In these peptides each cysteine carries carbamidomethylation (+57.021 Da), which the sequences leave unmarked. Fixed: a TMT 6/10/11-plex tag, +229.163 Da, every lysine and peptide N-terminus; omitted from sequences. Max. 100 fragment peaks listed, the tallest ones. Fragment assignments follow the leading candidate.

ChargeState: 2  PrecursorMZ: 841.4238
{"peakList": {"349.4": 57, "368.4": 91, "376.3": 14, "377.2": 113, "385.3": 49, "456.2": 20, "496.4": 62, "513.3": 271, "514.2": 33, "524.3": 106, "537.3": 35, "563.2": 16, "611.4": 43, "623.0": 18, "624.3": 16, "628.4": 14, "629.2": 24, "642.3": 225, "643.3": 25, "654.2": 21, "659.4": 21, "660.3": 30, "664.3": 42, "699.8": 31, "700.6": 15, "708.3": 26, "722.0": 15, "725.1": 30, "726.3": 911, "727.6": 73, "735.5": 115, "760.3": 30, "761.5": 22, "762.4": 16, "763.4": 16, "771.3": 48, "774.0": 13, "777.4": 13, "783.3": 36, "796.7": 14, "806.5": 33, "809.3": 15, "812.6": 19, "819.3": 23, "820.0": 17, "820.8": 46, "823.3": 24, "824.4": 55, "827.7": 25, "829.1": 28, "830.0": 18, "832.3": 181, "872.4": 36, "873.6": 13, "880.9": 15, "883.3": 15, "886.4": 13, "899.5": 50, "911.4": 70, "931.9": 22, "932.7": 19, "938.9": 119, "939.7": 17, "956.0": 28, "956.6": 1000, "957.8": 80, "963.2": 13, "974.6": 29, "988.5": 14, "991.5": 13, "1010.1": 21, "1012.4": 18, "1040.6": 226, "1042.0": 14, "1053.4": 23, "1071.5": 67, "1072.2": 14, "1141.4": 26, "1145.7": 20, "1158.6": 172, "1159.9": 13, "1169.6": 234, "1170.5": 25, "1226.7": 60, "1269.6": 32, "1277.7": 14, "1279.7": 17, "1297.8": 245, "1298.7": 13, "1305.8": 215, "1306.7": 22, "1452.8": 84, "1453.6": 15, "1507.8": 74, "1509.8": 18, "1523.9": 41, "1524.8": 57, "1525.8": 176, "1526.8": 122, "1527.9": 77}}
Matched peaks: y3 = 385.3, y5 = 513.3, y6 = 642.3, y7 = 771.3, y9 = 899.5, y10 = 956.6, y11 = 1071.5, y12 = 1158.6, y13 = 1305.8, b1 = 377.2, b2 = 524.3, b3 = 611.4, b4 = 726.3, b5 = 783.3, b7 = 911.4, b8 = 1040.6, b9 = 1169.6, b10 = 1226.7, b11 = 1297.8, b13 = 1507.8, y3-NH3 = 368.4, y8-H2O = 824.4, y11-H2O = 1053.4, b4-H2O = 708.3, a1 = 349.4, a11 = 1269.6, prec-H2O++ = 832.3, y5 iso1 = 514.2, y6 iso1 = 643.3, b9 iso1 = 1170.5, b11 iso1 = 1298.7, y13 iso1 = 1306.7
Possible peptides:
1. FFSDGGAEEGAPLR, 99%
Chemical formula: C72[13C]4H113N18[15N]O24
Precursor mass error: +1.2 ppm
Share of listed intensity explained: 69%
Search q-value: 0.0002
Protein match: Aminopeptidase M1-D (PAPYR_6207, A0ABQ8UFP6)
Residues: 516-529
Organism: Paratrimastix pyriformis
Observed mass: 1680.833 Da

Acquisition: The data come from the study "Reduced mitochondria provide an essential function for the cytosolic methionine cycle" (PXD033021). The sample was obtained from Paratrimastix pyriformis. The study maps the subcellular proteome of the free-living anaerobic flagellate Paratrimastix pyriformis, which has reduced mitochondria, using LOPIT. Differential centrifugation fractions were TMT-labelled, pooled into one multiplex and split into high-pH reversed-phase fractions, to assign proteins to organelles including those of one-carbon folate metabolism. The sample: material: cells; tmt channels: differential centrifugation subcellular fractions (LOPIT). Proteins were proteolysed with trypsin. Spectra were acquired by CID fragmentation; the instrument was Orbitrap Fusion. MS2 resolution: low (0.5 m/z tolerance).